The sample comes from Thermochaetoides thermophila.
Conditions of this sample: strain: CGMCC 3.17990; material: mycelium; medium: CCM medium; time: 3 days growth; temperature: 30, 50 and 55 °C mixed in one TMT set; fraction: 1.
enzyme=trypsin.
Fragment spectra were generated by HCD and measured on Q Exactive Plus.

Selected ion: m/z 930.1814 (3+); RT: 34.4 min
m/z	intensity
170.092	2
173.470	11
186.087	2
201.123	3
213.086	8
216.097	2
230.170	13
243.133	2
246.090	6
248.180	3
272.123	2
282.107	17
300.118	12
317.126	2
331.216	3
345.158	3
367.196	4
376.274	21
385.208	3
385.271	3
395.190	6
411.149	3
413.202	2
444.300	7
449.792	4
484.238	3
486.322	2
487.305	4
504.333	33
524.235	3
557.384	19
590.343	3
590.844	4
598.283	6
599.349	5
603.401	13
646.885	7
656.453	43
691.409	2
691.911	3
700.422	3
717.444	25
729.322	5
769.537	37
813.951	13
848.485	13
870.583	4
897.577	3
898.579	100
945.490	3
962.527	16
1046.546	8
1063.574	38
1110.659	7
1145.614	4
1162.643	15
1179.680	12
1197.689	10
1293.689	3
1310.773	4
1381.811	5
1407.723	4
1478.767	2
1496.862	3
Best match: [+229.1629]-TILVIEPDSLANMVTNMNVQK[+229.1629] [0.99]
Mods: a TMT 6/10/11-plex tag on the N-terminus and a TMT 6/10/11-plex tag on K21; Monoisotopic mass: 2787.5280 Da; Explained intensity: 85%; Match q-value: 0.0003; Organism: Chaetomium thermophilum; Neutral mass: 2787.522 Da; Stretches of unproven order: P7-D8
Explained peaks:
170.092	2	?
173.470	11	?
186.087	2	internal AN
201.123	3	internal SL
213.086	8	internal PD
216.097	2	internal TN
230.170	13	cleaved tag
243.133	2	internal IE
246.090	6	internal NM
248.180	3	?
272.123	2	?
282.107	17	internal PDS-H2O
300.118	12	internal PDS
317.126	2	internal ANM
331.216	3	b1
345.158	3	internal NMV
367.196	4	?
376.274	21	y1
385.208	3	?
385.271	3	?
395.190	6	?
411.149	3	?
413.202	2	internal PDSL
444.300	7	b2
449.792	4	?
484.238	3	internal PDSLA
486.322	2	y2-H2O
487.305	4	y2-NH3
504.333	33	y2
524.235	3	?
557.384	19	b3
590.343	3	?
590.844	4	?
598.283	6	internal PDSLAN
599.349	5	?
603.401	13	y3
646.885	7	?
656.453	43	b4
691.409	2	?
691.911	3	?
700.422	3	y4-NH3
717.444	25	y4
729.322	5	?
769.537	37	b5
813.951	13	?
848.485	13	y5
870.583	4	a6
897.577	3	?
898.579	100	b6
945.490	3	?
962.527	16	y6
1046.546	8	y7-NH3
1063.574	38	y7
1110.659	7	b8
1145.614	4	y8-NH3
1162.643	15	y8
1179.680	12	b9-H2O
1197.689	10	b9
1293.689	3	y9
1310.773	4	b10
1381.811	5	b11
1407.723	4	y10
1478.767	2	y11
1496.862	3	?